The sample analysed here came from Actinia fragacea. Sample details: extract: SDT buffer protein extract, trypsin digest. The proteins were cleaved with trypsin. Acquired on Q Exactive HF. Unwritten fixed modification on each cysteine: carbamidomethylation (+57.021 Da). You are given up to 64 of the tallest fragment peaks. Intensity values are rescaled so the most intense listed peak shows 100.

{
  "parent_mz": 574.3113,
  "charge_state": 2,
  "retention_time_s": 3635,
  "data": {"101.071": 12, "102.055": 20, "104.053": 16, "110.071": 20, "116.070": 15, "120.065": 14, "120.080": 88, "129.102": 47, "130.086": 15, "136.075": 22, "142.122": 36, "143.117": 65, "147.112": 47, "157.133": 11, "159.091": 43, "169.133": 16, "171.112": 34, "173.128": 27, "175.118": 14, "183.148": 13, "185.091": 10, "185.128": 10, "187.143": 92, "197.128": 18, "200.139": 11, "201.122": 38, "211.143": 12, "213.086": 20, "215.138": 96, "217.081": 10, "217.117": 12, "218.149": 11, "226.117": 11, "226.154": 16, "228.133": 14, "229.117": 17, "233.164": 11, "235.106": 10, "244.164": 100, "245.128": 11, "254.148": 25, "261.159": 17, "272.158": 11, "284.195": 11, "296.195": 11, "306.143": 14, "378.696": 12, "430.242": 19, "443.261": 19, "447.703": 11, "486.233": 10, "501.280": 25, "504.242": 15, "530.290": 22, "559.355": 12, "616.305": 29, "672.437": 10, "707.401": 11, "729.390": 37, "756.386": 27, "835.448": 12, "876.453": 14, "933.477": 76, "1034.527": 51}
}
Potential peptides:
#1 ITGFLDAWPK [confident]
Modifications: none
Molecular formula: C56H82N12O14
Calculated mass: 1146.6073 Da
Mass error: +0.6 ppm
Bond coverage: 9 of 9
From protein: Sperm flagellar protein 2-like (LOC116297120, A0A6P8I0A0)
Residues: 917-926
Fragment matches: 120.080 (imm F), 129.102 (y1-H2O), 130.086 (y1-NH3), 147.112 (y1), 159.091 (imm W), 187.143 (a2), 197.128 (b2-H2O), 201.122 (int LD-CO), 215.138 (b2), 226.154 (y2-H2O), 229.117 (int LD), 233.164 (int FL-CO), 244.164 (y2), 254.148 (b3-H2O), 261.159 (int FL), 272.158 (b3), 306.143 (int TGF), 430.242 (y3), 486.233 (int LDAW), 501.280 (y4), 616.305 (y5), 729.390 (y6), 876.453 (y7), 933.477 (y8), 1034.527 (y9)